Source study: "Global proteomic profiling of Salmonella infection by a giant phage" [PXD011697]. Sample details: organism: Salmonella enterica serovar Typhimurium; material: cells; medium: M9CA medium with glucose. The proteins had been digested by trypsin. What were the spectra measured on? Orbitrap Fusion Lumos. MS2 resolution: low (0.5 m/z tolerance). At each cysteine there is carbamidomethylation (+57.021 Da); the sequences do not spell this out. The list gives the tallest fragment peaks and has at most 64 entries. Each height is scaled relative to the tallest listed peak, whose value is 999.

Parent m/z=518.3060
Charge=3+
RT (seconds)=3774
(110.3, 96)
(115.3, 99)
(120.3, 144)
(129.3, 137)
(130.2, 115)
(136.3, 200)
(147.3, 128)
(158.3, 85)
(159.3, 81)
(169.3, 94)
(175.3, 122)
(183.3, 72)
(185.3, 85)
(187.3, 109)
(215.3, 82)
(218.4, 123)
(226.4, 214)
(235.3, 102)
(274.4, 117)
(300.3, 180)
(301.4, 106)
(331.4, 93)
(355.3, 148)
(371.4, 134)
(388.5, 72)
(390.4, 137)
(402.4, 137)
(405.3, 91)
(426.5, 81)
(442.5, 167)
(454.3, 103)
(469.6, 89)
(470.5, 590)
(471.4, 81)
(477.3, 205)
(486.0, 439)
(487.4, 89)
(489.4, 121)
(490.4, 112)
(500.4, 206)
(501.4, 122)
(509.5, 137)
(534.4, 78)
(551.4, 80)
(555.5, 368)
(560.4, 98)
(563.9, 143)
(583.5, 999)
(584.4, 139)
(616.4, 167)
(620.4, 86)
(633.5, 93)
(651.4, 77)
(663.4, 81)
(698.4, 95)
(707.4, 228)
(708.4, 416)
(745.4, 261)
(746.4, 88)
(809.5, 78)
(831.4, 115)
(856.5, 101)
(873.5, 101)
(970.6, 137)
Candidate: RITVLPQEVDALAK, probability 0.99
Monoisotopic mass: 1551.8984 Da; Error: -1.5 ppm; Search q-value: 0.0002; Order taken from the database: R1-T3, V9-D10
Matched peaks:
m/z 129.3: a1 or y1-H2O
m/z 147.3: y1
m/z 218.4: y2
m/z 331.4: y3
m/z 371.4: b3
m/z 402.4: y4
m/z 442.5: a4
m/z 469.6: b8²⁺
m/z 470.5: b4
m/z 471.4: b4+i
m/z 486.0: y9²⁺
m/z 500.4: y5-NH3
m/z 555.5: a5
m/z 583.5: b5
m/z 584.4: b5+i
m/z 616.4: y6
m/z 745.4: y7
m/z 746.4: y7+i
m/z 873.5: y8
m/z 970.6: y9